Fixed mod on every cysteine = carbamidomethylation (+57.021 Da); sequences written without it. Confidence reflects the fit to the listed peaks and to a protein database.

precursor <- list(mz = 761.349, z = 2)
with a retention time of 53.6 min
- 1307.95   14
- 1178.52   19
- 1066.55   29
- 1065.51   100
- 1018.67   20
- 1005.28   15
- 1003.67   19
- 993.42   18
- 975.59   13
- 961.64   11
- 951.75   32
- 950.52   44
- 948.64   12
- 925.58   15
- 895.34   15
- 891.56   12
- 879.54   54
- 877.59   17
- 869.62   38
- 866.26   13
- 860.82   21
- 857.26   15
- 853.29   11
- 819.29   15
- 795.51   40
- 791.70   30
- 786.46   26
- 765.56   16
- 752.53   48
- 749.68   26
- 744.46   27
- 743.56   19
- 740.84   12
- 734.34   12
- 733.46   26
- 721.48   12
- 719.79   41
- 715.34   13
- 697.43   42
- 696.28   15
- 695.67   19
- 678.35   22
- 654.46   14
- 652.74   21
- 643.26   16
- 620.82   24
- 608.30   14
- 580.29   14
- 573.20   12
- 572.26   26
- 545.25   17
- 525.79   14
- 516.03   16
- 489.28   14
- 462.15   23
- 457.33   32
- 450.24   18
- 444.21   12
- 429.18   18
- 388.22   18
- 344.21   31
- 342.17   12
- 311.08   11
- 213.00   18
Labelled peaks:
b3: 344.21
a4: 429.18
y4: 450.24
b4: 457.33
b5: 572.26
b5 iso1: 573.20
b6: 643.26
y6: 678.35
parent-H2O^2: 752.53
y7: 765.56
y8: 879.54
y9: 950.52
y10: 1065.51
y10 iso1: 1066.55
y11: 1178.52
Candidates:
1. MPDLN(deam)ANSVETAMK [0.99]
Theoretical neutral mass: 1520.6851 Da; Share of listed intensity explained: 34%; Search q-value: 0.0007; Protein: Large ribosomal subunit protein uL11 (rplK, U1F717); Residues: 115-128; Protein's organism: Cutibacterium granulosum; Precursor neutral mass: 1520.683 Da

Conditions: Sample origin: Cutibacterium granulosum DSM 20700. The peptides result from digestion with trypsin. Fragmentation by CID; spectra measured on Orbitrap Fusion Lumos. Fragment m/z values are accurate only to about 0.5.